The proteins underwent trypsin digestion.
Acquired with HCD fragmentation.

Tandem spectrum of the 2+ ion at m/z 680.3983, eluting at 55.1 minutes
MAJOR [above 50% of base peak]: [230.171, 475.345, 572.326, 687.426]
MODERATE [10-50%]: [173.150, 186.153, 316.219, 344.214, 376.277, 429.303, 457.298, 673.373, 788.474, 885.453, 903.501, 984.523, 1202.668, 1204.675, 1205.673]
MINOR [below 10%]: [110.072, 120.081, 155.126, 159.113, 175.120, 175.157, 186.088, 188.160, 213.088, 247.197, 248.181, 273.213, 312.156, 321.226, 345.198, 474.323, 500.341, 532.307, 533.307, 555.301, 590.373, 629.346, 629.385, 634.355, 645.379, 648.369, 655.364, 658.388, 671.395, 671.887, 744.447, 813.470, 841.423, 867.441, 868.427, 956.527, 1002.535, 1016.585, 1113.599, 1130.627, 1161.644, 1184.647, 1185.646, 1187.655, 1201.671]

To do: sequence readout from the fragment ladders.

The neutral mass calculated from the precursor m/z 680.3983 and charge 2+ is 1358.782 Da.

We read the y series from the C-terminus, starting from water plus a proton (19.018):
y1 376.277: +357.259 = K(+229.16)
y2 475.345: +99.068 = V
y3 590.373: +115.028 = D
y4 687.426: +97.053 = P
y5 788.474: +101.048 = T
y6 903.501: +115.027 = D
y7 1016.585: +113.084 = L/I
MH+ minus the last y ion: 343.20 = N with the terminal +229.16

With a proton (1.007) as the starting point, the b ladder from the N-terminus reads:
b1 344.214: +343.207 = N with the terminal +229.16
b2 457.298: +113.084 = L/I
b3 572.326: +115.028 = D
b4 673.373: +101.047 = T
b6 885.453: +212.080 = possibly D + P (order not shown)
b7 984.523: +99.070 = V
Mass difference, last b ion to MH+ minus H2O: 357.26 = K(+229.16)

The peptide in the match is [+229.1629]-NLDTPDVK[+229.1629], at 1358.781 Da by calculation. The ladders do not distinguish L from I.

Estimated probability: 99%
Annotation: int PD 213.088, whole tag 230.171, int PDV 312.156, a1 316.219, b1 344.214, y1 376.277, a2 429.303, b2 457.298, y2 475.345, b3-NH3 555.301, b3 572.326, y3 590.373, a4 645.379, b4-H2O 655.364, parent-H2O++ 671.395, parent-NH3++ 671.887, b4 673.373, y4 687.426, y5 788.474, b6-H2O 867.441, b6-NH3 868.427, b6 885.453, y6 903.501, a7 956.527, b7 984.523, y7 1016.585